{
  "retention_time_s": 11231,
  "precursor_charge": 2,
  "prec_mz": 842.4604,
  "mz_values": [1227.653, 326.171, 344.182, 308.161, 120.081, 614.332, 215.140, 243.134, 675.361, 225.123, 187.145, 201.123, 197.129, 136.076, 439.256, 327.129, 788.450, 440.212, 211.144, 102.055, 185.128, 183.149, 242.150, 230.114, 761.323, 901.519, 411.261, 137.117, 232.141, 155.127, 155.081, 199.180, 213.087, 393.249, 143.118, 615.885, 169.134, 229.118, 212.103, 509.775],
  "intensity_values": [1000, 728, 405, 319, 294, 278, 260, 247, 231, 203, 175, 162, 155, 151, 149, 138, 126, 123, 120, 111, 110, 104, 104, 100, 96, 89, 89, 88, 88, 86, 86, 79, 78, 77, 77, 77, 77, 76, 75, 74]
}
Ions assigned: y2 +GR at 232.141; y6 at 675.361; y7 +I at 788.450; y11 at 1227.653; y11 2+ at 614.332; b2 +EL at 243.134; b3 +T at 344.182; b2-H2O at 225.123; b3-H2O at 326.171; b4-H2O at 439.256; a1 at 102.055; a2 at 215.140; int IP-CO at 183.149; int IP at 211.144; int PN(deam) at 213.087; int PN(deam)N at 327.129; int IPN(deam)N at 440.212
Match: ELTIPN(deam)NLIGC(cam)IIGR
Confidence: 50%
Close rivals: ELTIPNN(deam)LIGC(cam)IIGR (50%)
Localization is not certain.
From protein: Poly(rC)-binding protein 1 (PCBP1, Q15365) | Protein's organism: Homo sapiens | Observed mass: 1682.906 Da

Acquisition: The sample material stems from Homo sapiens. The sample: material: formalin-fixed paraffin-embedded tumor tissue; clinical group: diffuse large B-cell lymphoma; mixed: patient tumor and super-SILAC cell line standard; extract: tryptic peptides, strong anion exchange fractionation. The experiment used HCD for fragmentation.